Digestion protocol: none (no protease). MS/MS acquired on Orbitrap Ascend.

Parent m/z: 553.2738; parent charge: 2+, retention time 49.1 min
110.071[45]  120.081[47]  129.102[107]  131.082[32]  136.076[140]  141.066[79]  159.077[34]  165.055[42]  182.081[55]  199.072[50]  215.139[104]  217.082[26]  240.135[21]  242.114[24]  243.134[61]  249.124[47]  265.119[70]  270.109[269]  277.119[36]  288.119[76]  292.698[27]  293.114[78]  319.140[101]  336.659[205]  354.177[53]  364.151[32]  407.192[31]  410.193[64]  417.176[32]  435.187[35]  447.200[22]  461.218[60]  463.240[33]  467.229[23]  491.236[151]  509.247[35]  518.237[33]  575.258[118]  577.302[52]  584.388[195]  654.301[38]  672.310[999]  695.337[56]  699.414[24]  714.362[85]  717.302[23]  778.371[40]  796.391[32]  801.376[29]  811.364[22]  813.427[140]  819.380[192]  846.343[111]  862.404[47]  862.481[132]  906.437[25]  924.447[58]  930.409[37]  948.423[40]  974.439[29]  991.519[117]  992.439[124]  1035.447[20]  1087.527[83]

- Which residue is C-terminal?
  Residue: leucine or isoleucine (L/I).

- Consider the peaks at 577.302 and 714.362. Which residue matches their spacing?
  Peak-to-peak difference 137.060; matches histidine (H), residue mass 137.059.

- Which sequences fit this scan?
  #1 YEVHGMEKI	0.99

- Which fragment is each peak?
  immonium H: 110.071
immonium Y: 136.076
b2: 293.114
y5: 577.302
y6: 714.362
b6: 717.302
y7: 813.427
b7: 846.343
b8: 974.439
Probably co-isolated: ASEFPGAQHY (2+), giving b2 159.077, y1 182.081, b3 288.119, y2 319.140, b4 435.187, y3 447.200, y4 518.237, y5 575.258, y6 672.310, y7 819.380, y8 948.423, y9 1035.447